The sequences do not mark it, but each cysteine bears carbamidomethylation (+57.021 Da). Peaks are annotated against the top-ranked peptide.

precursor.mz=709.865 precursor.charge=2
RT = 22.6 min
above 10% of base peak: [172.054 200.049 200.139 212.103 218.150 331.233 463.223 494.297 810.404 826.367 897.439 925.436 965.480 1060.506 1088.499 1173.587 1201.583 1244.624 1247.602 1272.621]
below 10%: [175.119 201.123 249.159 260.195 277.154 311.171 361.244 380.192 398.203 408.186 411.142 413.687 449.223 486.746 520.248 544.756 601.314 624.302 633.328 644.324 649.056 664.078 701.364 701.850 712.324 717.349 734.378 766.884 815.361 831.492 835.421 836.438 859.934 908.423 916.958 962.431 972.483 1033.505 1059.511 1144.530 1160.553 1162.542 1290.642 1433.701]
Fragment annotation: 218.150 [y2 +AK] | 331.233 [y3 +L] | 494.297 [y4 +Y] | 712.324 [b6] | 826.367 [b7 +N] | 413.687 [b7(2+)] | 925.436 [b8 +V] | 463.223 [b8(2+)] | 1088.499 [b9 +Y] | 544.756 [b9(2+)] | 1201.583 [b10 +L] | 1272.621 [b11 +A] | 200.139 [y2-H2O] | 201.123 [y2-NH3] | 601.314 [y10-NH3(2+)] | 897.439 [a8] | 1060.506 [a9] | 1173.587 [a10] | 1244.624 [a11] | 249.159 [internal YL-CO] | 277.154 [internal YL]
Best hit: (+42.01)-ASPREENVYLAK (0.99)
Mods: acetylation on the N-terminus | Calculated monoisotopic mass: 1417.7201 Da | Explained intensity: 64% | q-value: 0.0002 | Neutral mass: 1417.715 Da

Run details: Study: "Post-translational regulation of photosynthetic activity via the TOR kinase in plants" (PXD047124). Origin (species): Nicotiana benthamiana. The sample: material: leaf; treatment: AZD-8055 (TOR inhibitor); dose: 10 µM. The digest was prepared with trypsin. Mass spectrometer Q Exactive, fragmentation HCD.